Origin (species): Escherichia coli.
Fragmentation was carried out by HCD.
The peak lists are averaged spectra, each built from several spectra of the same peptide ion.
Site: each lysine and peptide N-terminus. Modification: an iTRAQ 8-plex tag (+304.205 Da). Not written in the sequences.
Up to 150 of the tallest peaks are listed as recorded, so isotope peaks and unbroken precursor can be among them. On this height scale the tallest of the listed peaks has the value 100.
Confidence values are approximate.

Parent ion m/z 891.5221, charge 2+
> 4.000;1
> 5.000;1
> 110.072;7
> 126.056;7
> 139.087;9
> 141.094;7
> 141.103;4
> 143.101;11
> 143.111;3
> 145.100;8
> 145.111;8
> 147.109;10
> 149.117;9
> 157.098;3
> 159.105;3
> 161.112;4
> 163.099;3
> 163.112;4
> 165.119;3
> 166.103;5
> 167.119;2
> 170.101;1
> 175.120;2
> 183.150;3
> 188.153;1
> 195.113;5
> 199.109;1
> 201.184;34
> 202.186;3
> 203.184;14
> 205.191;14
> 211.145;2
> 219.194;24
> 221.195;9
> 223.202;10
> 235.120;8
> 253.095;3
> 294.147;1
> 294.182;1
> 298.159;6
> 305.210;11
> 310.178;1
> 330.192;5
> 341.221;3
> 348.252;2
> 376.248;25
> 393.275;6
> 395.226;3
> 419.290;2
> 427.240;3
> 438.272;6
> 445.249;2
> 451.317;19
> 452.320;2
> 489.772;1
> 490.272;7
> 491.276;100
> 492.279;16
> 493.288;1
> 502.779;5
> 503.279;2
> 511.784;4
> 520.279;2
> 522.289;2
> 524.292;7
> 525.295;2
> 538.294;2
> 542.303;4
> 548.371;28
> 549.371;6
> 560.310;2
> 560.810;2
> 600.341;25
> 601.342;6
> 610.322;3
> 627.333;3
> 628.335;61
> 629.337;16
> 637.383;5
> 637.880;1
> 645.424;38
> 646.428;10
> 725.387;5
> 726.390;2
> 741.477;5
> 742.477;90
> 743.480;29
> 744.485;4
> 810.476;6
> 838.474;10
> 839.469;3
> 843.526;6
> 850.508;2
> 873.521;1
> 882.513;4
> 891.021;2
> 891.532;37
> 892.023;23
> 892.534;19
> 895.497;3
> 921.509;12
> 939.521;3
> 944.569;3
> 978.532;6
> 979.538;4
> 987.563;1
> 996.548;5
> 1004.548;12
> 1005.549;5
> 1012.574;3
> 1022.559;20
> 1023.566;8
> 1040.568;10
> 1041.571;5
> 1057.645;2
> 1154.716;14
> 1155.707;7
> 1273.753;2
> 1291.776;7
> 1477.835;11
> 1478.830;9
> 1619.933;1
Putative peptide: ADHPLTTPPPK (0.99)
Modified residues: only the fixed ones; Backbone bonds with an ion: 10 of 10; Species: Escherichia coli; Order not fixed by the main ion series: none
Assignments:
* 110.072 = immonium H
* 167.119 = PP-CO internal
* 183.150 = PL-CO internal
* 195.113 = PP internal
* 199.109 = TP internal
* 211.145 = PL internal
* 235.120 = HP internal
* 253.095 = DH internal
* 305.210 = whole tag
* 348.252 = a1+
* 376.248 = b1+
* 451.317 = y1+
* 452.320 = y1+ 13C
* 491.276 = b2+
* 492.279 = b2+ 13C
* 493.288 = b2+ 13C2
* 511.784 = b7-H2O++
* 548.371 = y2+
* 549.371 = y2+ 13C
* 560.310 = b8-H2O++
* 560.810 = b8-H2O++ 13C
* 600.341 = a3+
* 601.342 = a3+ 13C
* 610.322 = b3-H2O+
* 628.335 = b3+
* 629.337 = b3+ 13C
* 637.383 = y9-H2O++
* 637.880 = y9-H2O++ 13C
* 645.424 = y3+
* 646.428 = y3+ 13C
* 725.387 = b4+
* 726.390 = b4+ 13C
* 742.477 = y4+
* 743.480 = y4+ 13C
* 744.485 = y4+ 13C2
* 810.476 = a5+
* 838.474 = b5+
* 839.469 = b5+ 13C
* 843.526 = y5+
* 882.513 = parent-H2O++
* 891.532 = parent++
* 892.023 = parent++ 13C
* 892.534 = parent++ 13C2
* 921.509 = b6-H2O+
* 939.521 = b6+
* 944.569 = y6+
* 1012.574 = a7+
* 1022.559 = b7-H2O+
* 1023.566 = b7-H2O+ 13C
* 1040.568 = b7+
* 1041.571 = b7+ 13C
* 1057.645 = y7+
* 1154.716 = y8+
* 1155.707 = y8+ 13C
* 1273.753 = y9-H2O+
* 1291.776 = y9+